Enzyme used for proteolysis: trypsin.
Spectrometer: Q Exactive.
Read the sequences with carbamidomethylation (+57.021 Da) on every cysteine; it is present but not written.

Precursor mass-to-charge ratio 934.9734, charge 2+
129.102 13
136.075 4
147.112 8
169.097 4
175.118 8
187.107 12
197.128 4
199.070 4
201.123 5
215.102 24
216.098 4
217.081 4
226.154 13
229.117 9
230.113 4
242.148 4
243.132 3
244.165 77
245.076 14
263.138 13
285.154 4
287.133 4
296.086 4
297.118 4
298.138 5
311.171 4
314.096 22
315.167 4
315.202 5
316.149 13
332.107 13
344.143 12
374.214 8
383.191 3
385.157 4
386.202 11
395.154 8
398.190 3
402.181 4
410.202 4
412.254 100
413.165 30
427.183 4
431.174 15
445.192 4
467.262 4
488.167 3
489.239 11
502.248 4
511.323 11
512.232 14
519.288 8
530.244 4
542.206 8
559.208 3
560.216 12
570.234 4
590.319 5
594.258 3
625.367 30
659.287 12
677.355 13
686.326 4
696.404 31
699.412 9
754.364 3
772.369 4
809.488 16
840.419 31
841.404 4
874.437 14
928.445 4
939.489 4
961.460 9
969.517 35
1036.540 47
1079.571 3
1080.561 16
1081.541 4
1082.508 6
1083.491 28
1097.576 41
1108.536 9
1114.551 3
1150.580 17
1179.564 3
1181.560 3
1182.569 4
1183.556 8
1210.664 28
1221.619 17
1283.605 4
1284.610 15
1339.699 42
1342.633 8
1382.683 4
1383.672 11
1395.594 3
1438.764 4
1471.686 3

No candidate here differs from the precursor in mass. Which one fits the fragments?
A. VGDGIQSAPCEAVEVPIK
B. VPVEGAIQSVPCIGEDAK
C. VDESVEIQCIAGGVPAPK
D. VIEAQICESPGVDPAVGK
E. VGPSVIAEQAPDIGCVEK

Select C (VDESVEIQCIAGGVPAPK). b and y ions that find a matching peak: 2 for A, 2 for B, 19 for C, 2 for D and 1 for E.

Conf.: confident
Identified fragments: 412.254 is y4, 244.165 is y2, 1339.699 is y13, 1097.576 is y11, 969.517 is y10, 696.404 is y8, 625.367 is y7, 413.165 is b4-H2O, 1210.664 is y12, 215.102 is b2, 314.096 is int(DES-H2O), 809.488 is y9, 431.174 is b4, 512.232 is b5-H2O, 245.076 is int(DE), 129.102 is y1-H2O, 332.107 is int(DES), 226.154 is y2-H2O, 316.149 is a3, 659.287 is b6, 187.107 is a2, 344.143 is b3, 511.323 is y5, 229.117 is int(VE), 147.112 is y1, 201.123 is int(VE-CO), 315.202 is y3, 285.154 is int(AGGV), 311.171 is int(GGVP), 217.081 is int(ES), 530.244 is b5, 502.248 is a5, 772.369 is b7, 242.148 is int(IQ), 445.192 is int(ESVE), 199.070 is int(ES-H2O), 197.128 is int(VP), 169.097 is int(PA), 402.181 is int(IQC), 1438.764 is y14, 243.132 is int(EI), 754.364 is b7-H2O